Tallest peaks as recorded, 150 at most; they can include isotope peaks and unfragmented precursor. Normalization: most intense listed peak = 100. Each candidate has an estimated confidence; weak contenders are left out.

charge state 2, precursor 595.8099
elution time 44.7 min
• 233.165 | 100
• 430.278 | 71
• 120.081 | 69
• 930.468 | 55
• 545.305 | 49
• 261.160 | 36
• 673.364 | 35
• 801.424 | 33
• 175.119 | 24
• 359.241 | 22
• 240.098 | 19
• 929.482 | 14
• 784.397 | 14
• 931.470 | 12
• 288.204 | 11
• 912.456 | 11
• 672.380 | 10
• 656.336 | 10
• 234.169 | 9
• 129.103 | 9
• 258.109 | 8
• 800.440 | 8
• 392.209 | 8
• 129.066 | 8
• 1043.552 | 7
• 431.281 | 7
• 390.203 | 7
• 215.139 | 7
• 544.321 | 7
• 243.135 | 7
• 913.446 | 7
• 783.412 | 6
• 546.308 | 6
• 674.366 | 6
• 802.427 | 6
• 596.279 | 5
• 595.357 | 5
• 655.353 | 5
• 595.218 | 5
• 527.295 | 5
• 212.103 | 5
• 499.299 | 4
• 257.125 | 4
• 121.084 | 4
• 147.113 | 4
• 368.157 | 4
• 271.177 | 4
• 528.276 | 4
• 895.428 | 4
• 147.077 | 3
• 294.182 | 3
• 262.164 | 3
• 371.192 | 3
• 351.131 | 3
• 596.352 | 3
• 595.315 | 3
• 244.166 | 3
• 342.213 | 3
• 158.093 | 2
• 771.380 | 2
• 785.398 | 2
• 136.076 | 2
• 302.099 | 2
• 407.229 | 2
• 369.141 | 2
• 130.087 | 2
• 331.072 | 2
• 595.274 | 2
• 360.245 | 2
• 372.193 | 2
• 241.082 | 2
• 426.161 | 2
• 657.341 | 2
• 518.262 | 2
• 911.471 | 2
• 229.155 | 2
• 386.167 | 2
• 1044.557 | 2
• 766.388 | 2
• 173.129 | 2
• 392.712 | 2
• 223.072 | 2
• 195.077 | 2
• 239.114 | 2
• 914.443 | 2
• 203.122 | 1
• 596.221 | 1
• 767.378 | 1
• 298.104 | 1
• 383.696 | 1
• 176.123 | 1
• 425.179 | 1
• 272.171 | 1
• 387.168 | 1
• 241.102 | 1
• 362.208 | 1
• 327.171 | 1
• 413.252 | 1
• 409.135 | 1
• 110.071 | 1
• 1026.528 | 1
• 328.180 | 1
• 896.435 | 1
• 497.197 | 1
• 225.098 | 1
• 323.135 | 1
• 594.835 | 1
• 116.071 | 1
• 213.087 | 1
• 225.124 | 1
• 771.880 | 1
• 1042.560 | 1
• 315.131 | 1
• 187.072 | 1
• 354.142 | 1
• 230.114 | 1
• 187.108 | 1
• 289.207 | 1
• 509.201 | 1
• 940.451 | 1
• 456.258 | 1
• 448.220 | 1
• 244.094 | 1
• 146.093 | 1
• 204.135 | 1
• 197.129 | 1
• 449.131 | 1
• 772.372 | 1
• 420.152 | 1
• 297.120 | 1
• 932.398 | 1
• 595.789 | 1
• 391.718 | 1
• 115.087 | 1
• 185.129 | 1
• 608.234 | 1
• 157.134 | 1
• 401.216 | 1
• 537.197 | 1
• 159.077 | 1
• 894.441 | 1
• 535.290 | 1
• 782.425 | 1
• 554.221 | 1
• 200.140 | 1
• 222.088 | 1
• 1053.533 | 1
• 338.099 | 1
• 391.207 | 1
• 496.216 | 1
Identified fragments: 175.119 is y1+ +R | 288.204 is y2+ +L | 359.241 is y3+ +A | 430.278 is y4+ +A | 545.305 is y5+ +N[Deamidated] | 673.364 is y6+ +Q | 801.424 is y7+ +Q | 401.216 is y7++ | 930.468 is y8+ +E | 1043.552 is y9+ +L | 261.160 is b2+ +FL | 390.203 is b3+ +E | 518.262 is b4+ +Q | 158.093 is y1-NH3+ | 271.177 is y2-NH3+ | 342.213 is y3-NH3+ | 413.252 is y4-NH3+ | 528.276 is y5-NH3+ | 656.336 is y6-NH3+ | 784.397 is y7-NH3+ | 912.456 is y8-H2O+ | 913.446 is y8-NH3+ | 1026.528 is y9-NH3+ | 233.165 is a2+ | 362.208 is a3+ | 157.134 is int. AL-CO | 159.077 is int. N[Deamidated]A-CO | 185.129 is int. AL | 187.072 is int. N[Deamidated]A | 215.139 is int. LE-CO | 225.124 is int. LE-H2O | 230.114 is int. EQ-CO | 240.098 is int. EQ-H2O | 243.135 is int. LE | 244.094 is int. QN[Deamidated] | 257.125 is int. QQ | 258.109 is int. EQ | 315.131 is int. QN[Deamidated]A | 368.157 is int. EQQ-H2O | 371.192 is int. LEQ | 386.167 is int. EQQ | 120.081 is immonium F | 121.084 is immonium F isotope | 176.123 is y1+ isotope | 234.169 is a2+ isotope | 241.102 is int. EQ-H2O isotope | 262.164 is b2+ isotope | 289.207 is y2+ isotope | 360.245 is y3+ isotope | 391.207 is b3+ isotope | 431.281 is y4+ isotope | 546.308 is y5+ isotope | 657.341 is y6-NH3+ isotope | 674.366 is y6+ isotope | 785.398 is y7-NH3+ isotope | 802.427 is y7+ isotope | 914.443 is y8-NH3+ isotope | 931.470 is y8+ isotope | 1044.557 is y9+ isotope
Putative peptide: FLEQQN[Deamidated]AALR 98%
Elemental formula: C52H83N15O17
Calculated mass: 1189.6091 Da
Precursor error: -3.3 ppm
Share of listed intensity explained: 76%
Bond coverage: 9 of 9
Taxon: Homo sapiens
Neutral mass: 1189.605 Da
Order not shown by the fragments: none

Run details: Species sampled: Homo sapiens. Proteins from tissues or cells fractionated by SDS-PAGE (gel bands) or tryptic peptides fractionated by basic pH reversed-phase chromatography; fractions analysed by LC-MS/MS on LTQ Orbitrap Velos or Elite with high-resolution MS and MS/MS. Sample conditions: clinical group: histologically normal; time: adult; material: spinal cord; extract: SDS-PAGE gel protein fractionation; method: gel fractionation, LTQ Orbitrap Elite; fraction: 13. enzyme=trypsin. Fragment ions were generated by HCD.